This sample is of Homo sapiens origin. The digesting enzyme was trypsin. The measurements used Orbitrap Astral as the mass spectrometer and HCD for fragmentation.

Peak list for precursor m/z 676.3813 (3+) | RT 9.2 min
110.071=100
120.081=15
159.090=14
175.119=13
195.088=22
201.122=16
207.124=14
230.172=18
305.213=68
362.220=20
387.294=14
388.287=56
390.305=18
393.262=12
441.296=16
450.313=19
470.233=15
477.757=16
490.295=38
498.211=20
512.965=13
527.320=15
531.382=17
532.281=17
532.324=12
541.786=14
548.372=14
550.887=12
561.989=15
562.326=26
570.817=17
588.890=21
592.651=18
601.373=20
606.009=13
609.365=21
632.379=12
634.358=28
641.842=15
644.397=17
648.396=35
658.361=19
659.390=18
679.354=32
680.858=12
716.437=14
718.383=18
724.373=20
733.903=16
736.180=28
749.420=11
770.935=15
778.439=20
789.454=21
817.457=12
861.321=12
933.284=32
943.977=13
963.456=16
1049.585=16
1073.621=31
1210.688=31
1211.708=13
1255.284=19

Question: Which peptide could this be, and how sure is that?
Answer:
  [TMTpro]-GQPMVHGALSLALSSVR 0.99

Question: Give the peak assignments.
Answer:
  110.071 imm(H)
  175.119 y1
  305.213 tag ion
  477.757 b6++
  490.295 b2
  541.786 b8++
  632.379 y6
  641.842 b10++
  718.383 b4
  733.903 b12++
  789.454 a5
  817.457 b5
  1073.621 y11
  1210.688 y12

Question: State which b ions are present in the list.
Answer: b2, b4, b5, b6, b8, b10 and b12.

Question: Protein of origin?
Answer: Tyrosine-protein phosphatase non-receptor type 23 (PTPN23, Q9H3S7), residues 1308 to 1324.

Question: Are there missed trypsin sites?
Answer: No.